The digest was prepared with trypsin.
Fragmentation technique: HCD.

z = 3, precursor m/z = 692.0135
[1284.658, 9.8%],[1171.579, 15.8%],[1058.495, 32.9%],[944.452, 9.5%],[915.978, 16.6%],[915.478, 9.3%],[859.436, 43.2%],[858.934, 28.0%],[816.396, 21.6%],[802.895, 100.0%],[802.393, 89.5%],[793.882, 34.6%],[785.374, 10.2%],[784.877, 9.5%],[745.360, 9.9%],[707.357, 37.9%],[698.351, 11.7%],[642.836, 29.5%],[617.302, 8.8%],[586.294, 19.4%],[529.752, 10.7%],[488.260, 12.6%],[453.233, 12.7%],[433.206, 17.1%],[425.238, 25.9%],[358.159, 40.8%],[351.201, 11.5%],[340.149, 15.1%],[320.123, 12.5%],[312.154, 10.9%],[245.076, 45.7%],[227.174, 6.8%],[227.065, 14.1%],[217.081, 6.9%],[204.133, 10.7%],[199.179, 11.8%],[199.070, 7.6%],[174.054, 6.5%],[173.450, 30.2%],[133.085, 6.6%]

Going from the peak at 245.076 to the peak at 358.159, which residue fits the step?
They sit 113.083 apart, and that matches leucine or isoleucine (L/I) (residue mass 113.084).

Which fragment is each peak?
int LI-CO = 199.179, y2 = 204.133, a2 = 217.081, b2-H2O = 227.065, int LI = 227.174, b2 = 245.076, int W(+3.99)E = 320.123, b3-H2O = 340.149, y3 = 351.201, b3 = 358.159, int IW(+3.99)E = 433.206, b4-H2O = 453.233, y4 = 488.260, y9^2+ = 529.752, y10^2+ = 586.294, y5 = 617.302, y11^2+ = 642.836, y12-H2O^2+ = 698.351, y12^2+ = 707.357, y6 = 745.360, y13-NH3^2+ = 793.882, y13^2+ = 802.393, y13^2+ isotope = 802.895, y7 = 816.396, y14^2+ = 858.934, y14^2+ isotope = 859.436, y15^2+ = 915.478, y15^2+ isotope = 915.978, y8 = 944.452, y9 = 1058.495, y10 = 1171.579, y11 = 1284.658

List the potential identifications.
* EDLIW(+3.99)ELLNQAQEHFGK: 0.90

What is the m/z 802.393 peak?
m/z 802.393 is due to y13^2+, that is, the last 13 residues (WELLNQAQEHFGK), charge 2+.

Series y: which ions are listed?
y2, y3, y4, y5, y6, y7, y8, y9, y10, y11, y12, y13, y14 and y15.

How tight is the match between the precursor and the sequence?
The error is +0.9 ppm relative to the theoretical m/z of 692.0128.